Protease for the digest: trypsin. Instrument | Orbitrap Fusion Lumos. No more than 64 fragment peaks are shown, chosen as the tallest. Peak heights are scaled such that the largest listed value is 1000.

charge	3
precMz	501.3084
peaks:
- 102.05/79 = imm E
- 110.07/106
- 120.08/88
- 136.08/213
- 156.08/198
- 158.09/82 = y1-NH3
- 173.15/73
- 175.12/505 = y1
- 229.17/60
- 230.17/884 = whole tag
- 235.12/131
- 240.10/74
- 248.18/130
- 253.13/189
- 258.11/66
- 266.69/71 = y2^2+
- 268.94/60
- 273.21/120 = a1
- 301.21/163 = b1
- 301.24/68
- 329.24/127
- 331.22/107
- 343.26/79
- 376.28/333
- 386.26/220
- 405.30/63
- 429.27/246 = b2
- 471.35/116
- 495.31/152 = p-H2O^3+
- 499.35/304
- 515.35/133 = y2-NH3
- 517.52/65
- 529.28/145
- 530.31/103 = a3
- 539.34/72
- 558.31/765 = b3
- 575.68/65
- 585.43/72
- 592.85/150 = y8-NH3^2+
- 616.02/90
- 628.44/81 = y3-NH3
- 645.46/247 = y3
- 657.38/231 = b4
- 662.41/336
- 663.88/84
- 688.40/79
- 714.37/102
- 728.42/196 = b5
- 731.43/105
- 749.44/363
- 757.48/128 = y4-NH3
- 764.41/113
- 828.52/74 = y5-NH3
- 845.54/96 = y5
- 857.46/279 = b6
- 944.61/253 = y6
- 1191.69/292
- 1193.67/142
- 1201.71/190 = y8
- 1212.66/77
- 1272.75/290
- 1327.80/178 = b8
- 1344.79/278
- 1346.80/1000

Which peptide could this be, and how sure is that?
[+229.1629]-AQEVAELK[+229.1629]R
Posterior probability: 99%
Other possibilities: -

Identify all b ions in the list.
b1, b2, b3, b4, b5, b6 and b8.

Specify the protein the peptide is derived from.
pre-rRNA processing protein FTSJ3 (FTSJ3, A0A8C0RJM8), residues 375 to 383.